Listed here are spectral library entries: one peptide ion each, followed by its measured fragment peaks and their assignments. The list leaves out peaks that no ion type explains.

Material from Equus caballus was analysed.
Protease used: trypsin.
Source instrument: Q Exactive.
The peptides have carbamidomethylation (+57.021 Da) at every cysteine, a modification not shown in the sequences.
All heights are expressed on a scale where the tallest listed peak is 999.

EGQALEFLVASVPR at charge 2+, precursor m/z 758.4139
101.071[549] Q immonium
120.081[325] F immonium
169.061[274] b_2-18
175.119[283] y_1
185.128[258] internal AL
186.087[288] internal GQ
255.145[479] y_2-17
272.171[674] y_2
297.120[999] b_3-18
315.130[525] b_3
368.157[492] b_4-18
386.166[215] b_4
529.310[563] y_5
628.379[527] y_6
741.461[567] y_7
888.530[765] y_8
1017.571[687] y_9
1130.658[375] y_10
1201.686[236] y_11
Conf.: almost certain, 99%

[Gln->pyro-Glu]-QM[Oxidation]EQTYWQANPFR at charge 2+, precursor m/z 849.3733
120.081[227] F immonium
136.076[583] Y immonium
175.119[874] y_1
195.077[864] b_2-64
212.103[351] internal NP
259.075[846] b_2
324.119[325] b_3-64
388.117[246] b_3
402.214[330] y_3-17
419.240[999] y_3
533.283[274] y_4
599.214[852] b_5-18
604.322[505] y_5
617.224[346] b_5
732.378[490] y_6
918.459[955] y_7
1081.515[375] y_8
1182.562[269] y_9
Conf.: almost certain, 99%

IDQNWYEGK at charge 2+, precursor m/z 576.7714
101.072[776] Q immonium
102.056[206] E immonium
129.103[999] y_1-18
130.087[266] y_1-17
136.076[644] Y immonium
147.113[467] y_1
159.092[370] W immonium
186.124[291] y_2-18
201.124[490] a_2
204.135[940] y_2
229.119[274] b_2
315.167[526] y_3-18
333.177[377] y_3
357.178[135] b_3
358.137[298] internal DQN
496.241[472] y_4
544.216[147] internal DQNW
682.323[267] y_5
796.362[195] y_6
1039.452[251] y_8
Conf.: almost certain, 99%

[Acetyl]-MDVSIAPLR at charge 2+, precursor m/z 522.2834
104.053[331] M immonium
146.064[511] a_1
158.092[45] y_1-17
169.097[111] internal AP
173.128[100] internal SI-28
174.059[868] b_1
175.119[438] y_1
183.149[71] internal PL-28
187.108[594] internal VS
201.123[105] internal SI
211.144[95] internal PL
215.103[122] internal DV
284.124[295] internal DVS-18
289.085[399] b_2
302.134[79] internal DVS
360.159[73] a_3
368.229[442] y_3-17
385.256[227] y_3
439.266[128] y_4-17
456.293[505] y_4
457.176[66] b_4-18
569.377[379] y_5
656.409[999] y_6
755.478[128] y_7
870.504[163] y_8
Conf.: almost certain, 99%